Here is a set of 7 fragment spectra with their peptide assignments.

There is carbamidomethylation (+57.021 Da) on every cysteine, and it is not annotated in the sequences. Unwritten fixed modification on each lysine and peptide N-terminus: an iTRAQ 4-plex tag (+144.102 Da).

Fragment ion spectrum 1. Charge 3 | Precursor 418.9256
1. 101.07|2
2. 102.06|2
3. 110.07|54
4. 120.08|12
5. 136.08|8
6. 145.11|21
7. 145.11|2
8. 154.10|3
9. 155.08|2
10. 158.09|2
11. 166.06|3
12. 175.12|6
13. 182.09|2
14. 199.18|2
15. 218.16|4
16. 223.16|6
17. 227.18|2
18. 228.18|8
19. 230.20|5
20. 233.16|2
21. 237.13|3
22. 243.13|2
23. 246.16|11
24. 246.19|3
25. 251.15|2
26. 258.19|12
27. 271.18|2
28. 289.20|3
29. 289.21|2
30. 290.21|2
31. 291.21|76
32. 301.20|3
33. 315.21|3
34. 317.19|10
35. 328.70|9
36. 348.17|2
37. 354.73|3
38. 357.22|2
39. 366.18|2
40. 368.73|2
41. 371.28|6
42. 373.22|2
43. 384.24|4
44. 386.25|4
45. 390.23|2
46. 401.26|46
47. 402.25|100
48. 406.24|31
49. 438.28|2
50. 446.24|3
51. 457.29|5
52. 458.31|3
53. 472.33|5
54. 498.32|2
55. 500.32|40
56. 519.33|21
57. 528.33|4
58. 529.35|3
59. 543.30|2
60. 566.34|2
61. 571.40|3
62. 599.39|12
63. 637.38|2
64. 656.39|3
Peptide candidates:
#1 ILEVHIDK 95%
Matched intensity: 52%; From protein: DnaJ homolog subfamily A member 1 (Dnaja1, P63037)
Marked peaks: 102.06 (imm E) | 110.07 (imm H) | 145.11 (cleaved tag) | 223.16 (int. HI-CO) | 230.20 (a1+) | 237.13 (int. VH) | 243.13 (int. LE) | 251.15 (int. HI) | 258.19 (b1+) | 291.21 (y1+) | 328.70 (y4++) | 348.17 (int. EVH-H2O) | 366.18 (int. EVH) | 368.73 (b5++) | 371.28 (b2+) | 406.24 (y2+) | 472.33 (a3+) | 500.32 (b3+) | 519.33 (y3+) | 571.40 (a4+) | 599.39 (b4+) | 656.39 (y4+)

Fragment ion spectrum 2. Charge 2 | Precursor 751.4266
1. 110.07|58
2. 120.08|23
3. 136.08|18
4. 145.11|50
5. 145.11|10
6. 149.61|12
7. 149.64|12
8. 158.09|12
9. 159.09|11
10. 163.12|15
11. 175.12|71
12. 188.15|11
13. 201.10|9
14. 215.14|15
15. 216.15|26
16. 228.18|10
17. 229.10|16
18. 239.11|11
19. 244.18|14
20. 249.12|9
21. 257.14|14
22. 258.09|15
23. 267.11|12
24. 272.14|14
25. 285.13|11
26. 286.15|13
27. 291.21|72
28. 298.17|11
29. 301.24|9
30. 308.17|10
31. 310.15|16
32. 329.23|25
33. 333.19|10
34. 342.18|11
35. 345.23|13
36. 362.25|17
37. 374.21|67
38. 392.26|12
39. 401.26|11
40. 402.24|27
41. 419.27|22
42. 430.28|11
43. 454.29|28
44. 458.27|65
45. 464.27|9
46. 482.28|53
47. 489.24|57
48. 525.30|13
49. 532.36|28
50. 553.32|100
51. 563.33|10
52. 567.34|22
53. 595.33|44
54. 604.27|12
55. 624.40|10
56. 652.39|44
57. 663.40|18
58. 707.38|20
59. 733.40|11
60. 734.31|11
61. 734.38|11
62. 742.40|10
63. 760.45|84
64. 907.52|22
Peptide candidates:
#1 ALEHFPMLQK 99%
Matched intensity: 43%; From protein: Glycerol-3-phosphate dehydrogenase, mitochondrial (Gpd2, Q64521)
Marked peaks: 110.07 (imm H) | 120.08 (imm F) | 145.11 (cleaved tag) | 188.15 (a1+) | 216.15 (b1+) | 291.21 (y1+) | 301.24 (a2+) | 329.23 (b2+) | 342.18 (int. PML) | 401.26 (y2-H2O+) | 402.24 (y2-NH3+) | 419.27 (y2+) | 430.28 (a3+) | 458.27 (b3+) | 532.36 (y3+) | 567.34 (a4+) | 595.33 (b4+) | 663.40 (y4+) | 742.40 (b5+) | 760.45 (y5+) | 907.52 (y6+)

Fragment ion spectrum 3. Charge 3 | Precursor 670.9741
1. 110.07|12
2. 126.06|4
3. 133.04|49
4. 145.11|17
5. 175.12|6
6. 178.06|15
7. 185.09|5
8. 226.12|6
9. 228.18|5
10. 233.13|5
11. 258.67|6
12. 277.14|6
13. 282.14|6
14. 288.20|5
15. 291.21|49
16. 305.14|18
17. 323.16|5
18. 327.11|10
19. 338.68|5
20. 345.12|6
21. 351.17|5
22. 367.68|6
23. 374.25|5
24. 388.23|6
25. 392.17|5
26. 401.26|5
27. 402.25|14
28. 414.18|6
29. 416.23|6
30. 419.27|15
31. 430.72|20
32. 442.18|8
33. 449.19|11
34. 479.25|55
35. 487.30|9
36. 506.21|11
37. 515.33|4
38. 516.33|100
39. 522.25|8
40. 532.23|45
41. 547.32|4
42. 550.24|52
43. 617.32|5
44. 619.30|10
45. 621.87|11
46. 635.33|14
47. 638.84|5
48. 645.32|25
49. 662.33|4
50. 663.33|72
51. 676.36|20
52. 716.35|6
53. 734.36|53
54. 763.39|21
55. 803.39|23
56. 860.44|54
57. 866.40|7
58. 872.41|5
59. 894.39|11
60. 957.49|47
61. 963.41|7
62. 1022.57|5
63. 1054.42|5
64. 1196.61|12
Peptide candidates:
#1 CSGTLACCPPSCPQK 99%
Matched intensity: 81%; From protein: Late cornified envelope-like proline-rich protein 1 (Lelp1, Q9DAE3)
Marked peaks: 133.04 (imm C(cam)) | 145.11 (cleaved tag) | 185.09 (int. PS) | 226.12 (int. PQ) | 258.67 (y3++) | 277.14 (a1+) | 282.14 (int. PPS) | 291.21 (y1+) | 305.14 (b1+) | 327.11 (int. PSC-H2O) | 338.68 (y4++) | 345.12 (int. PSC) | 392.17 (b2+) | 401.26 (y2-H2O+) | 402.25 (y2-NH3+) | 419.27 (y2+) | 430.72 (y6++) | 442.18 (int. CPPS) | 449.19 (b3+) | 479.25 (y7++) | 516.33 (y3+) | 522.25 (a4+) | 532.23 (b4-H2O+) | 550.24 (b4+) | 635.33 (a5+) | 645.32 (b5-H2O+) | 663.33 (b5+) | 676.36 (y4+) | 716.35 (b6-H2O+) | 734.36 (b6+) | 763.39 (y5+) | 860.44 (y6+) | 866.40 (a7+) | 894.39 (b7+) | 957.49 (y7+) | 1054.42 (b8+)

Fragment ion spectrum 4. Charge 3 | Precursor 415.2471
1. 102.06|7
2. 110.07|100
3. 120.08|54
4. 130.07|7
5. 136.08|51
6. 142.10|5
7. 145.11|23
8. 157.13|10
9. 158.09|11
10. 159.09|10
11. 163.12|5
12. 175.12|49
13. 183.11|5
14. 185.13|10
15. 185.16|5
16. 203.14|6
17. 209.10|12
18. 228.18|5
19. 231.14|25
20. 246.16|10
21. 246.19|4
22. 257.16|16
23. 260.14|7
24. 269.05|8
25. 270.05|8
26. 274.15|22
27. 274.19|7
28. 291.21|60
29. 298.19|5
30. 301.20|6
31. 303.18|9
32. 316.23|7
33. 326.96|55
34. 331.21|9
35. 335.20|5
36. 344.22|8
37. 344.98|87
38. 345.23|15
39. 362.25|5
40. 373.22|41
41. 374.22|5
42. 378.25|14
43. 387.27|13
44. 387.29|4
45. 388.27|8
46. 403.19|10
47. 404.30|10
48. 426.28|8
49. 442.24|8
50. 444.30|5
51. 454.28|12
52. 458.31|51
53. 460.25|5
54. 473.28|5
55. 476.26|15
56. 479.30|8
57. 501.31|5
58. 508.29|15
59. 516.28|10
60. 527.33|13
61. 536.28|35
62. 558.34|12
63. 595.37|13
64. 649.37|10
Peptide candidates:
#1 EVYLHAIVR 99%
Matched intensity: 48%; From protein: Valine--tRNA ligase (Vars1, Q9Z1Q9)
Marked peaks: 102.06 (imm E) | 110.07 (imm H) | 136.08 (imm Y) | 145.11 (cleaved tag) | 157.13 (int. AI-CO) | 158.09 (y1-NH3+) | 175.12 (y1+) | 185.13 (int. AI) | 209.10 (int. HA) | 246.16 (a1+) | 257.16 (y2-NH3+) | 274.15 (b1+) | 274.19 (y2+) | 298.19 (y5++) | 345.23 (a2+) | 373.22 (b2+) | 387.27 (y3+) | 458.31 (y4+) | 508.29 (a3+) | 536.28 (b3+) | 595.37 (y5+) | 649.37 (b4+)

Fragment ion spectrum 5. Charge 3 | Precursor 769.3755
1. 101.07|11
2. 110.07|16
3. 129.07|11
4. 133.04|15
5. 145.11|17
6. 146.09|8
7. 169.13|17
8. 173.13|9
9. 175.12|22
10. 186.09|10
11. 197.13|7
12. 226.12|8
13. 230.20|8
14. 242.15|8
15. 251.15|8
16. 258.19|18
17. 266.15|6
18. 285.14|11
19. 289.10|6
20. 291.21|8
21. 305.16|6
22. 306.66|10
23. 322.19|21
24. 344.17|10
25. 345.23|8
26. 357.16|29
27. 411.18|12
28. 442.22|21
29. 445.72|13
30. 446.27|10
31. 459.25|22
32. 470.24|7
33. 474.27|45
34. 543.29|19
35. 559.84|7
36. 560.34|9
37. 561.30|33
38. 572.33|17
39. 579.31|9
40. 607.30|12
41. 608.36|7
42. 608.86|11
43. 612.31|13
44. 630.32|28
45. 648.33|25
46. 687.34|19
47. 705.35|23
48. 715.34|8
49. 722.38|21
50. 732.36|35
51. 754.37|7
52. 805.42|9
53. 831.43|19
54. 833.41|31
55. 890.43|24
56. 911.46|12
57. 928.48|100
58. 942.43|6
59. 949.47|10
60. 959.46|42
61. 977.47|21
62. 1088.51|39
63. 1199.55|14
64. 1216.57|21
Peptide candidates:
#1 LSESSGQGSIQCPVCLHFR 99%
Matched intensity: 85%; From protein: Ly6/PLAUR domain containing 11 (Lypd11, Q8CFJ5)
Marked peaks: 101.07 (imm Q) | 110.07 (imm H) | 133.04 (imm C(cam)) | 145.11 (cleaved tag) | 169.13 (int. PV-CO) | 175.12 (y1+) | 186.09 (int. GQ) | 197.13 (int. PV) | 230.20 (a1+) | 242.15 (int. IQ) | 251.15 (int. LH) | 258.19 (b1+) | 285.14 (int. HF) | 289.10 (int. QC) | 305.16 (y2-NH3+) | 322.19 (y2+) | 345.23 (b2+) | 357.16 (int. CPV) | 411.18 (int. CLH) | 442.22 (y3-NH3+) | 446.27 (a3+) | 459.25 (y3+) | 470.24 (int. PVCL) | 474.27 (b3+) | 543.29 (b4-H2O+) | 561.30 (b4+) | 572.33 (y4+) | 607.30 (int. PVCLH) | 630.32 (b5-H2O+) | 648.33 (b5+) | 687.34 (b6-H2O+) | 705.35 (b6+) | 715.34 (y5-NH3+) | 732.36 (y5+) | 754.37 (int. PVCLHF) | 805.42 (a7+) | 831.43 (y6+) | 833.41 (b7+) | 890.43 (b8+) | 911.46 (y7-NH3+) | 928.48 (y7+) | 949.47 (a9+) | 959.46 (b9-H2O+) | 977.47 (b9+) | 1088.51 (y8+) | 1199.55 (y9-NH3+) | 1216.57 (y9+)

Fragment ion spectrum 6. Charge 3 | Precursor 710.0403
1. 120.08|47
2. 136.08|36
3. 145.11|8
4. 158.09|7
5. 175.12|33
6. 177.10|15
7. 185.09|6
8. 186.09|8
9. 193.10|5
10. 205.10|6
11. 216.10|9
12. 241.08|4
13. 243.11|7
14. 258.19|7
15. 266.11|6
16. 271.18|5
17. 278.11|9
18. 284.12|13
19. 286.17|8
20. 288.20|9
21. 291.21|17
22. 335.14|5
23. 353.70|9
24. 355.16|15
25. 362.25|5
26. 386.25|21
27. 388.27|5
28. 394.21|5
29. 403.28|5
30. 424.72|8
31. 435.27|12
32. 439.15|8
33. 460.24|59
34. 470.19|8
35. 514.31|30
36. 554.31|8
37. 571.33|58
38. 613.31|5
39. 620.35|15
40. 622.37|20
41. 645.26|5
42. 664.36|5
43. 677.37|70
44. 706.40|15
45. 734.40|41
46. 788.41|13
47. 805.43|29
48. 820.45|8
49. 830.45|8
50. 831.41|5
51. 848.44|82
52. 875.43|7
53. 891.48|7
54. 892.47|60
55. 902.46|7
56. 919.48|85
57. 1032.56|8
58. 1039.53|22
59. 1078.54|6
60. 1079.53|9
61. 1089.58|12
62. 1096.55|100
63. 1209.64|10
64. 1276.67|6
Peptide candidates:
#1 LQQGYNAIGFSQGGQFLR 99%
Matched intensity: 80%; From protein: Palmitoyl-protein thioesterase 1 (Ppt1, O88531)
Marked peaks: 120.08 (imm F) | 136.08 (imm Y) | 145.11 (cleaved tag) | 158.09 (y1-NH3+) | 175.12 (y1+) | 177.10 (int. GF-CO) | 186.09 (int. QG) | 205.10 (int. GF) | 216.10 (int. SQ) | 243.11 (int. QGG) | 258.19 (b1+) | 271.18 (y2-NH3+) | 278.11 (int. YN) | 288.20 (y2+) | 335.14 (int. GYN) | 386.25 (b2+) | 435.27 (y3+) | 514.31 (b3+) | 554.31 (b4-NH3+) | 571.33 (b4+) | 620.35 (y5+) | 677.37 (y6+) | 706.40 (a5+) | 734.40 (b5+) | 788.41 (y7-NH3+) | 805.43 (y7+) | 820.45 (a6+) | 831.41 (b6-NH3+) | 848.44 (b6+) | 875.43 (y8-NH3+) | 891.48 (a7+) | 892.47 (y8+) | 902.46 (b7-NH3+) | 919.48 (b7+) | 1032.56 (b8+) | 1039.53 (y9+) | 1078.54 (y10-H2O+) | 1079.53 (y10-NH3+) | 1089.58 (b9+) | 1096.55 (y10+) | 1209.64 (y11+)

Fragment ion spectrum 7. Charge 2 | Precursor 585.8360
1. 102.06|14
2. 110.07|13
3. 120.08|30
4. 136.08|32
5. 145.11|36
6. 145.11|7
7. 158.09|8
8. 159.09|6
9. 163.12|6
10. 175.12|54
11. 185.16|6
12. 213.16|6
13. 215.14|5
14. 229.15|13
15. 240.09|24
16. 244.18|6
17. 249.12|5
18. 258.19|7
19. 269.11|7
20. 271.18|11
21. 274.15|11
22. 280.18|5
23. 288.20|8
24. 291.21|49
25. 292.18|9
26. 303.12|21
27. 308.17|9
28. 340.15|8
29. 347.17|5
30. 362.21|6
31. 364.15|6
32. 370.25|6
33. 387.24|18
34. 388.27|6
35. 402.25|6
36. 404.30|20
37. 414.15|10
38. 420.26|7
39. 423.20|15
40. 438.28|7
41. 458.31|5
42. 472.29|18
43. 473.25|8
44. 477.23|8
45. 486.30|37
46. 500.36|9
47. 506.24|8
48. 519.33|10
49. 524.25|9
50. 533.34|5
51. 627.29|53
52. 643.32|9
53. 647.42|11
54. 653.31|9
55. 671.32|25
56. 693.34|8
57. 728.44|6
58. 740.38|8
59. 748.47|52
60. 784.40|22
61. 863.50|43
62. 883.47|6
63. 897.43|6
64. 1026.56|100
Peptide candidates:
#1 YDTFLVIR 99%
Matched intensity: 44%; From protein: VIP36-like protein (Lman2l, P59481)
Marked peaks: 120.08 (imm F) | 136.08 (imm Y) | 145.11 (cleaved tag) | 158.09 (y1-NH3+) | 175.12 (y1+) | 271.18 (y2-NH3+) | 280.18 (a1+) | 288.20 (y2+) | 308.17 (b1+) | 362.21 (int. TFL) | 364.15 (int. DTF) | 370.25 (y3-NH3+) | 423.20 (b2+) | 477.23 (int. DTFL) | 500.36 (y4+) | 506.24 (b3-H2O+) | 524.25 (b3+) | 643.32 (a4+) | 647.42 (y5+) | 653.31 (b4-H2O+) | 671.32 (b4+) | 748.47 (y6+) | 784.40 (b5+) | 863.50 (y7+) | 883.47 (b6+)

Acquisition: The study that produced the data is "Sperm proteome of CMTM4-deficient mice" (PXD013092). Sample source (organism): Mus musculus. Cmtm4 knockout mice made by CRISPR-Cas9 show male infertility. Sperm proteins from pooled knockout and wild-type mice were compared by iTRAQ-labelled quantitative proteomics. Sample conditions: material: sperm; itraq mix: Cmtm4 knockout and wild type. Enzyme: trypsin. Spectrometer: Q Exactive.